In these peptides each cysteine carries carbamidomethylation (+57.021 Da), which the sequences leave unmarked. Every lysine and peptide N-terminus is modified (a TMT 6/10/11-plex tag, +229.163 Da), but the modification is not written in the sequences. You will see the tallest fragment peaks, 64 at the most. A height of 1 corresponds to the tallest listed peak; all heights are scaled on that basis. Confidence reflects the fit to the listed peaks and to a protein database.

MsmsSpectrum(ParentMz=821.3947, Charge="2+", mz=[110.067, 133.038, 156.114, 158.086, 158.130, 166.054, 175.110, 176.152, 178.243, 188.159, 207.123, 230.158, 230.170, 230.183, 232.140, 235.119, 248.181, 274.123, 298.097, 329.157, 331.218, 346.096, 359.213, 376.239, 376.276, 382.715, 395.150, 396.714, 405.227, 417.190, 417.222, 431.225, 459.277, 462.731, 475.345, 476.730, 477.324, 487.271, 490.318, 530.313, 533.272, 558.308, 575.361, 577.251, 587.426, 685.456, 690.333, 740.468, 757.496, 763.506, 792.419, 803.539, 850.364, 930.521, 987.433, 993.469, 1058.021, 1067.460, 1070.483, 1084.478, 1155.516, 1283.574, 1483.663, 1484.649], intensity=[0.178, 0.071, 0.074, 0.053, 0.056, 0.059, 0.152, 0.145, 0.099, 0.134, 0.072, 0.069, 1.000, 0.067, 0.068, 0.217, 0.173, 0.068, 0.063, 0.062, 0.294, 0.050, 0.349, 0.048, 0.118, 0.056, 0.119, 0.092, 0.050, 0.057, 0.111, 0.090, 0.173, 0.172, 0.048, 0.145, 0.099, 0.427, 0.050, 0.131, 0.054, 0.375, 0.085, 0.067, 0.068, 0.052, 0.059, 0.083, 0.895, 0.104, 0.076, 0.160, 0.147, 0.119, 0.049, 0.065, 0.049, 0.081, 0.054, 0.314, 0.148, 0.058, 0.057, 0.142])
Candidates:
#1 EQAPHCICANGR	almost certain, 99%
Mods: only the fixed ones
Molecular formula: C63[13C]4H109N22[15N]O21S2
Theoretical neutral mass: 1640.7714 Da
Mass error: +2.1 ppm
Backbone bonds with an ion: 9 of 11
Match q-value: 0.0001
Neutral mass: 1640.775 Da
Peak labels: 232.14 is y_2; 417.22 is y_4; 577.25 is y_5; 690.33 is y_6; 850.36 is y_7; 987.43 is y_8; 1084.48 is y_9; 1155.52 is y_10; 1283.57 is y_11; 359.21 is b_1; 487.27 is b_2; 558.31 is b_3; 792.42 is b_5; 476.73 is b_6++; 533.27 is b_7++; 329.16 is y_3-NH3; 1067.46 is y_9-NH3; 331.22 is a_1; 459.28 is a_2; 530.31 is a_3; 395.15 is internal PHC; 230.17 is whole tag

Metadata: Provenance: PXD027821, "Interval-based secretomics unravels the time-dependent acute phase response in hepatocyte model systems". Sample origin: Homo sapiens. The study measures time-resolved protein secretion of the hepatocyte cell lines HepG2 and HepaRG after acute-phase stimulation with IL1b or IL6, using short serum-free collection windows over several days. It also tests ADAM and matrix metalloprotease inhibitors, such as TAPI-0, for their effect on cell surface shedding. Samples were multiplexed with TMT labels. Secretomes dried, processed by SP3, digested with trypsin/LysC, TMT-labelled, pooled, high-pH reversed-phase fractionated into 8 fractions; nanoLC C18 50 cm, DDA on Q Exactive Plus or Orbitrap Fusion Lumos. Proteins were proteolysed with trypsin.